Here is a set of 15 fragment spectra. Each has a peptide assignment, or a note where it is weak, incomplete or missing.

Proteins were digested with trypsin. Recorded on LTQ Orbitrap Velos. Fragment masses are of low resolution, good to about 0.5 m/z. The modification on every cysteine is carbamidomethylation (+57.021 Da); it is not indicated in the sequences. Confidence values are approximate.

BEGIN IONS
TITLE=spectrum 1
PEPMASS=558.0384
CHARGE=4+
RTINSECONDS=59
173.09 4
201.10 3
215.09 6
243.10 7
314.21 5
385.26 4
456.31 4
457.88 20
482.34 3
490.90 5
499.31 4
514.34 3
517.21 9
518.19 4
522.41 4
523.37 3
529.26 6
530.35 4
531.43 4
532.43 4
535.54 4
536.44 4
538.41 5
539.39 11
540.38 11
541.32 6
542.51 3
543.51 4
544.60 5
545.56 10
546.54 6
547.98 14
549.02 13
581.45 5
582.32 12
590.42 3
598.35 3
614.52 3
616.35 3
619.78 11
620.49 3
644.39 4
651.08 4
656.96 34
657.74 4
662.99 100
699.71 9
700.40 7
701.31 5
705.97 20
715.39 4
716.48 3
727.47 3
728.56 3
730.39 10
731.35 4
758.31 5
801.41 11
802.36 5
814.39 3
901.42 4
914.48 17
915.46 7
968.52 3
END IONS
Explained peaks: none
Match: none found

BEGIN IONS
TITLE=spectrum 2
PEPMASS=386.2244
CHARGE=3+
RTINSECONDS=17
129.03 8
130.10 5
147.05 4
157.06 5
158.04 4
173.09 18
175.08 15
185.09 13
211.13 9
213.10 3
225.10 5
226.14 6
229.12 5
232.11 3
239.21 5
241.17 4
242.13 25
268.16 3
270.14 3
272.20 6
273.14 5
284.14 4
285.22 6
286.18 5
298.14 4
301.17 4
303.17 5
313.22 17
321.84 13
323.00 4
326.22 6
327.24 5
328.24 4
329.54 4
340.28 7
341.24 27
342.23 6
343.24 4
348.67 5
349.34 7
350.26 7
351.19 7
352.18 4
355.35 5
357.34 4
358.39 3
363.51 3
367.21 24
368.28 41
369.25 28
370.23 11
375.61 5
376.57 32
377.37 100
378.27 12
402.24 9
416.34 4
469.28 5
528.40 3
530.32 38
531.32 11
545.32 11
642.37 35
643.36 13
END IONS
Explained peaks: none
Match: unassigned

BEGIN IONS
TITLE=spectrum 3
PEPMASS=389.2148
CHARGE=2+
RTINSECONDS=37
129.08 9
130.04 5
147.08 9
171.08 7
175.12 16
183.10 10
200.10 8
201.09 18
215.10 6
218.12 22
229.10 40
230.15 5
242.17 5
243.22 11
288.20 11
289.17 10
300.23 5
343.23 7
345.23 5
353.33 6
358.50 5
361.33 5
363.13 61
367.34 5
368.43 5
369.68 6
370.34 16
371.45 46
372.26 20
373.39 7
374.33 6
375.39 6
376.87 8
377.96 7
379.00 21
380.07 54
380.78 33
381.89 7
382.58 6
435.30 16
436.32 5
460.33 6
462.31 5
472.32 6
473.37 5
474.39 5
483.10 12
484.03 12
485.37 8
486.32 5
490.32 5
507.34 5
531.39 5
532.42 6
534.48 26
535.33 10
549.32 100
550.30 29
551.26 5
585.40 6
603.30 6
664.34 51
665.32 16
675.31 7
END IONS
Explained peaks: [(175.12, "y(1)"), (288.20, "y(2)"), (435.30, "y(3)"), (550.30, "y(4)"), (664.34, "y(6)"), (171.08, "b(2)"), (343.23, "b(4)"), (490.32, "b(5)"), (603.30, "b(6)"), (472.32, "b(5)-H2O"), (585.40, "b(6)-H2O"), (200.10, "a(3)"), (380.07, "parent-H2O++"), (436.32, "y(3) 13C"), (551.26, "y(4) 13C"), (665.32, "y(6) 13C")]
Match: LGGDFLR, probability 90%
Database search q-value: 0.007

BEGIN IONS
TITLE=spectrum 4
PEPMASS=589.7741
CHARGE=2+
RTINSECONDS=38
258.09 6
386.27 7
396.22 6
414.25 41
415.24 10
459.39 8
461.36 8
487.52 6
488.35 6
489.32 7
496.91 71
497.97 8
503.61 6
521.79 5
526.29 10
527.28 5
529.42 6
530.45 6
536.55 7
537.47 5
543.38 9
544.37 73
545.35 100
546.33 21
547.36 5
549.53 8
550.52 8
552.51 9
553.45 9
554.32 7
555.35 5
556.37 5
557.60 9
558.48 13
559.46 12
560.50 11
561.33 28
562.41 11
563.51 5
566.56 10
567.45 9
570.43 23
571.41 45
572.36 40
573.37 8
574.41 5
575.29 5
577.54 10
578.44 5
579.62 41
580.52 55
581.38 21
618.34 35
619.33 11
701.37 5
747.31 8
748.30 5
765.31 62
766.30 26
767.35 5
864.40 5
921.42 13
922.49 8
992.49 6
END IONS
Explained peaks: none
Match: no confident match

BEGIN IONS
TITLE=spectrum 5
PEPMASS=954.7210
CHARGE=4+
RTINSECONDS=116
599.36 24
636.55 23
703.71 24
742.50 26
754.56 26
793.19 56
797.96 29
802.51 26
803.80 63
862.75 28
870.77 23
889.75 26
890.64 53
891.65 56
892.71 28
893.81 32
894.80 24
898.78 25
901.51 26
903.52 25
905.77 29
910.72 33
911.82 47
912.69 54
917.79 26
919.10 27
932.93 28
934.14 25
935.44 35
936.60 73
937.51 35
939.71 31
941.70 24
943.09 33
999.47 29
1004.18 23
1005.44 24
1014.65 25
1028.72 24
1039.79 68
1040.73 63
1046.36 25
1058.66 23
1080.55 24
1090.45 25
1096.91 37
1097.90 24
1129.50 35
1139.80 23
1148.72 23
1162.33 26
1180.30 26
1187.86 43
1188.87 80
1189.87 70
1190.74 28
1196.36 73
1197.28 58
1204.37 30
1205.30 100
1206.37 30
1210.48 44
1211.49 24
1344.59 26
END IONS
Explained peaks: none
Match: no reliable match

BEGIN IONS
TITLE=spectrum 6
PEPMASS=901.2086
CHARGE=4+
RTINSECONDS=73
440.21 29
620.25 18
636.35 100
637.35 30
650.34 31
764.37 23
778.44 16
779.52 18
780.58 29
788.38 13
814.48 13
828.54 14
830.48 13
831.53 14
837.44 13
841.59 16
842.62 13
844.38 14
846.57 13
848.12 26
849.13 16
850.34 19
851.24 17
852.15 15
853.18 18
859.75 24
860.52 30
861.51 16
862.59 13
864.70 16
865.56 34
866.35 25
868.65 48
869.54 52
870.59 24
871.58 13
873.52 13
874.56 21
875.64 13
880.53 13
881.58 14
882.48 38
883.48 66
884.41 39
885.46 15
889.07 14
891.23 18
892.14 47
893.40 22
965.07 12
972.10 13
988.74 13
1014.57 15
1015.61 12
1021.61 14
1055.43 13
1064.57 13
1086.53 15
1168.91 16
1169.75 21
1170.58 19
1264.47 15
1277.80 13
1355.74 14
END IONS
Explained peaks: [(440.21, "y(4)"), (636.35, "y(6)"), (764.37, "y(7)"), (893.40, "y(8)"), (1169.75, "y(21)++"), (1277.80, "y(23)++"), (620.25, "b(6)"), (1264.47, "b(12)"), (1086.53, "b(20)++"), (637.35, "y(6) 13C")]
Match: FTNSAVVETVDTPVVDDKPRPVENVEQPVPAPR, probability 85%
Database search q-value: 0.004

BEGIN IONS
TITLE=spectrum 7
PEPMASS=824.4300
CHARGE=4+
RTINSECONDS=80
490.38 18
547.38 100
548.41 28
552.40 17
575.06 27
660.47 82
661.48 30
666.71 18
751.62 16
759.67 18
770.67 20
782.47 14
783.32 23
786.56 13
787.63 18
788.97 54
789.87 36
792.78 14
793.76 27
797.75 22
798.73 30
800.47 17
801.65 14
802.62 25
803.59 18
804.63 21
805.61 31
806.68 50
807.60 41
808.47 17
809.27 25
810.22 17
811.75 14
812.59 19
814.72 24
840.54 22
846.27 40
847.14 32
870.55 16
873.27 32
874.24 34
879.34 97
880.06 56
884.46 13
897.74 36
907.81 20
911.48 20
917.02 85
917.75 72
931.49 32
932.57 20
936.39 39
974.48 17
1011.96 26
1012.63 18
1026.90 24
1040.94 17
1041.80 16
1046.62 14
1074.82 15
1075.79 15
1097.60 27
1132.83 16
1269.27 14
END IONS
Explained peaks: [(490.38, "y(4)"), (547.38, "y(5)"), (660.47, "y(6)"), (759.67, "y(7)"), (874.24, "y(8)"), (931.49, "y(9)"), (782.47, "b(14)++"), (897.74, "b(16)++"), (788.97, "b(21)+++"), (846.27, "b(23)+++"), (879.34, "b(24)+++"), (917.02, "b(25)+++"), (751.62, "b(7) or y(14)++"), (548.41, "y(5) 13C"), (661.48, "y(6) 13C"), (932.57, "y(9) 13C")]
Match: AKPVLLEPIM(ox)KVEVETPEENTGDVIGDLSR, probability 90%
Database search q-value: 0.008

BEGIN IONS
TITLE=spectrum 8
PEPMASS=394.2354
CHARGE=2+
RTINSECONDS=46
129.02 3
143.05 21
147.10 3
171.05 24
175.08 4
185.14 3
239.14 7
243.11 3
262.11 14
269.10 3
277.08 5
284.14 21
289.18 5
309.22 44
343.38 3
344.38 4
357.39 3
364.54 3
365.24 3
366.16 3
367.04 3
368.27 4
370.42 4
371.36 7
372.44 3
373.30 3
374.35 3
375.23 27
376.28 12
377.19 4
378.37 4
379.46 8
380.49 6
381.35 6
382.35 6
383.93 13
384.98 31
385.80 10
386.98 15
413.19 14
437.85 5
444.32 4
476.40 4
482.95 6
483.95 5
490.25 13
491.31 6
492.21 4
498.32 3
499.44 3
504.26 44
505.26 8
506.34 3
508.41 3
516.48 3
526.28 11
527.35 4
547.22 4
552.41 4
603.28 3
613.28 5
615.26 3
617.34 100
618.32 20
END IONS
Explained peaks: [(175.08, "y(1)"), (262.11, "y(2)"), (375.23, "y(3)"), (504.26, "y(4)"), (617.34, "y(5)"), (309.22, "y(5)++"), (171.05, "b(2)"), (284.14, "b(3)"), (413.19, "b(4)"), (526.28, "b(5)"), (613.28, "b(6)"), (143.05, "a(2)"), (384.98, "parent-H2O++"), (505.26, "y(4) 13C"), (527.35, "b(5) 13C"), (618.32, "y(5) 13C")]
Match: GIIELSR, probability 45% / GILELSR, probability 45%
The sequence fits with Ile and with Leu.

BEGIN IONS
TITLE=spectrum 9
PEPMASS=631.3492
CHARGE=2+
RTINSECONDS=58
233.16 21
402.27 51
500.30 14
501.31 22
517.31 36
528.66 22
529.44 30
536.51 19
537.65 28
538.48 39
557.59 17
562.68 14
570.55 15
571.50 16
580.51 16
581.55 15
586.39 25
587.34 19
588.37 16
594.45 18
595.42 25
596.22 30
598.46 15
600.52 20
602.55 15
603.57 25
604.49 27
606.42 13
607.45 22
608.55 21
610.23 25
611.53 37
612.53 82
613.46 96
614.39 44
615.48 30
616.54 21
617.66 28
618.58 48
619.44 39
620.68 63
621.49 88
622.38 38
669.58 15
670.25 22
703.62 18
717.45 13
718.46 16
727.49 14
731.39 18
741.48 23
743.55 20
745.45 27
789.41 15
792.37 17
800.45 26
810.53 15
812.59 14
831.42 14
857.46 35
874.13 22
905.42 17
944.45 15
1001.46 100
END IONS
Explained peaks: [(402.27, "y(3)"), (517.31, "y(4)"), (743.55, "y(6)"), (800.45, "y(7)"), (857.46, "y(8)"), (944.45, "y(9)"), (1001.46, "y(10)"), (745.45, "b(8)"), (727.49, "b(8)-H2O"), (233.16, "a(2)"), (717.45, "a(8)"), (501.31, "y(10)++ or b(6)-H2O")]
Match: FIGSGGILDVQR, probability 90%
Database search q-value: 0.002

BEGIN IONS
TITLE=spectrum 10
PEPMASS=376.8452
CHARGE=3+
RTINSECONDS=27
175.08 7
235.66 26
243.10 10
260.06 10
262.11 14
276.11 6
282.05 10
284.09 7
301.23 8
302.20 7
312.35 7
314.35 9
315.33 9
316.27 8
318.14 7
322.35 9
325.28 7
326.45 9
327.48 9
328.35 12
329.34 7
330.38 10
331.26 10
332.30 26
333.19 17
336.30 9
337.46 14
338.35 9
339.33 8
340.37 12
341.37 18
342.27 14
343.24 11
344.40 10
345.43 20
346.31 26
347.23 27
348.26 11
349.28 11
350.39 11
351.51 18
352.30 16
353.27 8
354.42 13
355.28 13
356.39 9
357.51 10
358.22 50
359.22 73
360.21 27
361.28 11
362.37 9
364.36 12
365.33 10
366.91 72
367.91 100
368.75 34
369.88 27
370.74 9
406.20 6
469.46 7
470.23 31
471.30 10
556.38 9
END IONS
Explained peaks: none
Match: unidentified

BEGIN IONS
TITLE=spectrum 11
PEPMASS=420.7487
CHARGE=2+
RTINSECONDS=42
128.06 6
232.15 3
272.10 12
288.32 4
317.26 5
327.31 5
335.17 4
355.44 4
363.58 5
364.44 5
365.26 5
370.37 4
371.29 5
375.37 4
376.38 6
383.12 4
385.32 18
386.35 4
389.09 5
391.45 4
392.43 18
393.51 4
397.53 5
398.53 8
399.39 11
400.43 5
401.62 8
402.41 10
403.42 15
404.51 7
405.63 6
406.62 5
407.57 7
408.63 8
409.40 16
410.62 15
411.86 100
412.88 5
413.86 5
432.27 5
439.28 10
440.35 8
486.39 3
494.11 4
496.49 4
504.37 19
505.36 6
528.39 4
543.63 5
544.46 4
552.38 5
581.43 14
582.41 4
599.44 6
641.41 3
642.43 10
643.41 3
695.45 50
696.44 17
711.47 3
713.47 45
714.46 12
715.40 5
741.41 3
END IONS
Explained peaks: [(528.39, "y(6)"), (599.44, "y(7)"), (552.38, "b(7)"), (272.10, "y(3)-NH3"), (392.43, "b(5)-H2O"), (411.86, "parent-H2O++"), (393.51, "b(5)-H2O 13C")]
Match: LAGAPAAAAK, probability 45% / VAAANPGLK, probability 25%
Another sequence also explains some of the peaks.

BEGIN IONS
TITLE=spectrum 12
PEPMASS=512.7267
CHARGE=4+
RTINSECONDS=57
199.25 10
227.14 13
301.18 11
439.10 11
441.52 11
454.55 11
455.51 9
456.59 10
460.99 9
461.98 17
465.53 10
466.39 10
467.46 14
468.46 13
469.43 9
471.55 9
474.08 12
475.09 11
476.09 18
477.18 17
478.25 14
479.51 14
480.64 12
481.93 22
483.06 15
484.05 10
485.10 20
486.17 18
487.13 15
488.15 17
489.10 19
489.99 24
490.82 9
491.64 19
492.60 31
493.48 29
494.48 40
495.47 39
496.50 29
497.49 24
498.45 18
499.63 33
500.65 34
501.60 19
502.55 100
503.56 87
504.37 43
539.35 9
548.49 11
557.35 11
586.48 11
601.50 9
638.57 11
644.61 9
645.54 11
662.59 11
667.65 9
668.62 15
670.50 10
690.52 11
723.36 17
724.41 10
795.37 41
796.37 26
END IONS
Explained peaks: none
Match: not identified

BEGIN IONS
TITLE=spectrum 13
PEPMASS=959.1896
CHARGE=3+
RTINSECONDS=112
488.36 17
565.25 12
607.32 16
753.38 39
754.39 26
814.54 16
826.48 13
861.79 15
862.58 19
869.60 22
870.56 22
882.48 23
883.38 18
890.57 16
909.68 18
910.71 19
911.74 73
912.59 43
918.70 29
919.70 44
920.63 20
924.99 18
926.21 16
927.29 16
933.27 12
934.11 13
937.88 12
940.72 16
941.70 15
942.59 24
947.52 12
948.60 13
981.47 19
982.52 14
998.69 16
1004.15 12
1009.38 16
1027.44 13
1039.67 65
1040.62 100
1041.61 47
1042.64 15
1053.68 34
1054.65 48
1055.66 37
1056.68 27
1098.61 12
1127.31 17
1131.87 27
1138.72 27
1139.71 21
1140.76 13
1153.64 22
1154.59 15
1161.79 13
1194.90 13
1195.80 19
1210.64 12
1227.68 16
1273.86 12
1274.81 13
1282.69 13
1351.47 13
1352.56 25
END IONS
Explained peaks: none
Match: unidentified

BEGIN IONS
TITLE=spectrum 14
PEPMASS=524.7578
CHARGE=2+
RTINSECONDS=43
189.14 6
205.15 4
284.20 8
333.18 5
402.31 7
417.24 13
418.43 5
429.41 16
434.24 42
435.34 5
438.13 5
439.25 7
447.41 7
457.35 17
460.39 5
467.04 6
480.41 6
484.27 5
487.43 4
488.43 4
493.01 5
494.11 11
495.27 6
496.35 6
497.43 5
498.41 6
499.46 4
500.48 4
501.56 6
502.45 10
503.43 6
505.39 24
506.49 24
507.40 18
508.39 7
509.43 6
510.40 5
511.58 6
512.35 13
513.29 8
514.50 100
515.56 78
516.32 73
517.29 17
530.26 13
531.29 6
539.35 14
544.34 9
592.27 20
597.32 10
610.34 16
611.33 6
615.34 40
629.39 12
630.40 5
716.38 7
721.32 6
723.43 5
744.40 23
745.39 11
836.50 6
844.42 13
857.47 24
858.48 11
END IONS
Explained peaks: [(205.15, "y(2)"), (333.18, "y(3)"), (434.24, "y(4)"), (505.39, "y(5)"), (592.27, "y(6)"), (721.32, "y(7)"), (457.35, "b(4)"), (544.34, "b(5)"), (615.34, "b(6)"), (716.38, "b(7)"), (844.42, "b(8)"), (417.24, "y(4)-NH3"), (439.25, "b(4)-H2O"), (597.32, "b(6)-H2O"), (435.34, "y(4) 13C")]
Match: LTIESATQGE, probability 85%
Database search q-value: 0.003

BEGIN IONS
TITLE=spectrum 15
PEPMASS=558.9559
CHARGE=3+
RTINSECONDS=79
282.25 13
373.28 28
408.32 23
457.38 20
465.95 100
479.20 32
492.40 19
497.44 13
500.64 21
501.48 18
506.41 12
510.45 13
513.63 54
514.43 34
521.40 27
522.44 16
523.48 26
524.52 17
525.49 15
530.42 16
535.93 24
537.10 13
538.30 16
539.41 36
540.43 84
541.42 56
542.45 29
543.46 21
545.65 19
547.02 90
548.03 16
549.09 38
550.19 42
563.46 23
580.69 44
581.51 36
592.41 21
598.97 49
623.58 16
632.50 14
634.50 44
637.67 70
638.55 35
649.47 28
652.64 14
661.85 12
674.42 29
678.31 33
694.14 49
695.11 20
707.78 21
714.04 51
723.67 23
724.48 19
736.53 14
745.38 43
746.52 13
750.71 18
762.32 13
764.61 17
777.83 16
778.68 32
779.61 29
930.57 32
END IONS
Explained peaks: none
Match: no confident match